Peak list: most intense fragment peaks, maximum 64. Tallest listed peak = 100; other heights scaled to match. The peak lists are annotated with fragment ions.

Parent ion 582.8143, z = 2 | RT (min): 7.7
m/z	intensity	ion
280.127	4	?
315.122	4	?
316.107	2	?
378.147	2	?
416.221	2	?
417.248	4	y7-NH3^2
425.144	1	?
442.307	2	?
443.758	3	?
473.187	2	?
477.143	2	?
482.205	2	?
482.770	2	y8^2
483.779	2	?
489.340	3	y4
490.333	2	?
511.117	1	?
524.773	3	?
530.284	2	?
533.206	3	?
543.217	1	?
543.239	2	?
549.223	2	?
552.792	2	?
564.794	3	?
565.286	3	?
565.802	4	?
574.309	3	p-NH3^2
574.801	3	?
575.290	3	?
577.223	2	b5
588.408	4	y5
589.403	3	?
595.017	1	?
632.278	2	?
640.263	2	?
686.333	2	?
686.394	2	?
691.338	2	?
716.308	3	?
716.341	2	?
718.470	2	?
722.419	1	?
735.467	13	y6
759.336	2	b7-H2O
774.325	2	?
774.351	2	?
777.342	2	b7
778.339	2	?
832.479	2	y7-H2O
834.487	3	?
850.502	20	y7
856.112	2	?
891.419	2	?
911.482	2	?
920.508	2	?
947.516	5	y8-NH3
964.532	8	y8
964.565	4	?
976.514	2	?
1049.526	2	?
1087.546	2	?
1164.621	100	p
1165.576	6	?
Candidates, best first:
1. AENDFVTLKK (confident)
Modifications: none; Chemical formula: C52H85N13O17; Precursor mass error: -3.9 ppm; Bond coverage: 6 of 9; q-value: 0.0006; Organism: Homo sapiens; Termini: one end was not made by the enzyme

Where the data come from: Species of origin: Homo sapiens. The digest was prepared with trypsin. Acquisition: CID on timsTOF Pro.